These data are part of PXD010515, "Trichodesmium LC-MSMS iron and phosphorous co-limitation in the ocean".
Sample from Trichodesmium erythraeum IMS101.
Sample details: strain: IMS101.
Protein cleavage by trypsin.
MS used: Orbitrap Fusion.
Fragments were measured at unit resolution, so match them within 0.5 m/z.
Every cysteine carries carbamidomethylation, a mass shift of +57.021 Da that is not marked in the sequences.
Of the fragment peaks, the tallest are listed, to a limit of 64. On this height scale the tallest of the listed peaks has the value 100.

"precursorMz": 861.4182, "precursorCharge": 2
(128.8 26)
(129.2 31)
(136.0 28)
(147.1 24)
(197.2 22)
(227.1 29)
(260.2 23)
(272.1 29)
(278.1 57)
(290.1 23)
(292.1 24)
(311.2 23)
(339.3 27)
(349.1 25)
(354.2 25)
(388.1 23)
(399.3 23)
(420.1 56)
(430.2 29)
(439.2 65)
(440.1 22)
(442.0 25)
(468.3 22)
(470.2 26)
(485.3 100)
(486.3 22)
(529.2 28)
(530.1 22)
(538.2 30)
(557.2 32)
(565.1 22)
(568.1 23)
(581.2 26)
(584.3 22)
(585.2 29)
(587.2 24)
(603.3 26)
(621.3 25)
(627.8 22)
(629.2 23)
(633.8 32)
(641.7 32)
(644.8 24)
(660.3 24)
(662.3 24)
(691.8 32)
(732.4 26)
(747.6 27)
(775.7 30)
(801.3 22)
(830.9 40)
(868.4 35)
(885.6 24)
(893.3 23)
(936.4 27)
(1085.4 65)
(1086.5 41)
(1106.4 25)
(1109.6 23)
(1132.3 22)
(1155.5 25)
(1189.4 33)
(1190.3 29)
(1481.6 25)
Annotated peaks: y1 +K 147.1 | y2 +M 278.1 | y3 +A 349.1 | y4 +A 420.1 | y6 +EL 662.3 | y10 1106.4 | b5 529.2 | b11 1189.4 | b3-NH3 354.2 | b11 M+1 1190.3
Proposed sequence: KLEASSDVDDELAAMK
Chance of being right: 0.99
Close rivals: nothing close
Calculated monoisotopic mass: 1720.8189 Da
Precursor mass error: +1.7 ppm
Explained intensity: 17%
Backbone bonds with an ion: 8 of 15
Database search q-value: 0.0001
Protein match: Phage shock protein A, PspA (Tery_4081, Q10XD4)
Location: 199-214
Protein's organism: Trichodesmium erythraeum